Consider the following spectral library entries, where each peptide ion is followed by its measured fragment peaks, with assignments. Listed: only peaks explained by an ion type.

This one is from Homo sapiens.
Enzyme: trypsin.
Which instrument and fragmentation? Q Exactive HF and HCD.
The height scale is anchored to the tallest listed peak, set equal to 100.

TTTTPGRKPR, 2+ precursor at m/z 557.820
84.082   9 [K-NH3 immonium]
112.088   10 [R-NH3 immonium]
157.109   12 [y1-H2O]
158.093   4 [y1-NH3]
175.121   35 [y1]
185.092   15 [b2-H2O]
203.103   22 [b2]
255.145   7 [y2-NH3]
272.172   44 [y2]
286.141   17 [b3-H2O]
347.208   8 [y6-NH3++]
355.724   15 [y6++]
387.186   12 [b4-H2O]
397.737   6 [y7-NH3++]
400.269   11 [y3]
406.249   8 [y7++]
448.261   6 [y8-NH3++]
456.774   14 [y8++]
498.782   4 [y9-NH3++]
507.299   9 [y9++]
548.816   58 [prec-H2O++]
549.313   100 [prec-NH3++]
693.417   38 [y6-NH3]
710.443   15 [y6]
715.370   6 [b7]
794.455   7 [y7-NH3]
843.462   7 [b8]
895.501   11 [y8-NH3]
912.531   4 [y8]
940.520   5 [b9]
Confidence: near certain